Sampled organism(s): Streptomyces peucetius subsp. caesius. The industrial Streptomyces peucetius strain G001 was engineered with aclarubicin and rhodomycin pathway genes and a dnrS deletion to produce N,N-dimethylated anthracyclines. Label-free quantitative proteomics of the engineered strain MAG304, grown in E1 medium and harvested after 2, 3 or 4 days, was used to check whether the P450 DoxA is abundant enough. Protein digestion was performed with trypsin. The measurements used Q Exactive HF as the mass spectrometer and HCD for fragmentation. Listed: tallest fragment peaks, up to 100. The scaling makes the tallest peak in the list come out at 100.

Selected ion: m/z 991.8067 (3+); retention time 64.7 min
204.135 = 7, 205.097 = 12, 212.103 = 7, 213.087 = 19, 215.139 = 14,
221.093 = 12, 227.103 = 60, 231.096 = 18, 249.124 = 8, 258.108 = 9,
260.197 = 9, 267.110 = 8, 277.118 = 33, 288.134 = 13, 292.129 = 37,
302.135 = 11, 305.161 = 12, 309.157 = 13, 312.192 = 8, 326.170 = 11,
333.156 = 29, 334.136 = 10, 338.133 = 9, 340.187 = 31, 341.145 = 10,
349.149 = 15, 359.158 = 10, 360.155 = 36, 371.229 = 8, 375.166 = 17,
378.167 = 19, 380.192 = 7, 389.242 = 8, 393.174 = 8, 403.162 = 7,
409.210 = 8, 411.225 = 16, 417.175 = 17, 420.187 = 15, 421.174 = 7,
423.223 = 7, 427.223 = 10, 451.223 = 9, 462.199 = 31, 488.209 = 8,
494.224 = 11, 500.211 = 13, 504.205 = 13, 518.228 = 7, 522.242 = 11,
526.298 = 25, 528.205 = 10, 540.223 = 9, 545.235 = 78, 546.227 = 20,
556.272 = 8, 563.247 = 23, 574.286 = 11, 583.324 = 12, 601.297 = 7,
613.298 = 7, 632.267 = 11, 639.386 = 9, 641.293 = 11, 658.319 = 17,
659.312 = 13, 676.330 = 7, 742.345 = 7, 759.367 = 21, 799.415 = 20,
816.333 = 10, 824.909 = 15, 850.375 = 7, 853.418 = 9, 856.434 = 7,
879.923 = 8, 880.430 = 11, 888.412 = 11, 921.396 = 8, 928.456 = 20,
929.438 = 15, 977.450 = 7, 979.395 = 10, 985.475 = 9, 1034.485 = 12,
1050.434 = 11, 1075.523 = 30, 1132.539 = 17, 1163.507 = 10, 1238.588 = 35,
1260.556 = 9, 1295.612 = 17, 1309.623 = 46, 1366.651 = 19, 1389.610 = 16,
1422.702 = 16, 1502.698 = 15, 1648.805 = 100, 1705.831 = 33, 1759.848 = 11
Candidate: [+57.0215]-AGFETLTEAGYQPEIAYFEC[+57.0215]LHELK (0.70); another sequence or form (0.30)
Peak labels: EAG internal at 258.108, y2 at 260.197, AGY internal at 292.129, TEA internal at 302.135, a3 at 305.161, b3 at 333.156, PEI internal at 340.187, GYQ internal at 349.149, TEAG internal at 359.158, FET-H2O internal at 360.155, y3-H2O at 371.229, FET internal at 378.167, LHE internal at 380.192, y3 at 389.242, EC[+57.0215]L internal at 403.162, PEIA internal at 411.225, AGYQ internal at 420.187, EAGY internal at 421.174, b4 at 462.199, YQPE internal at 518.228, y4 at 526.298, EC[+57.0215]LH internal at 540.223, b5-H2O at 545.235, b5 at 563.247, PEIAY internal at 574.286, y5 at 639.386, b6-H2O at 658.319, b6 at 676.330, b7-H2O at 759.367, y6 at 799.415, y13^2 at 824.909, y14-H2O^2 at 879.923, y14-NH3^2 at 880.430, b8-H2O at 888.412, y7 at 928.456, b9 at 977.450, b10 at 1034.485, y8 at 1075.523, y9 at 1238.588, y10 at 1309.623, y11 at 1422.702, y13 at 1648.805, y14-NH3 at 1759.848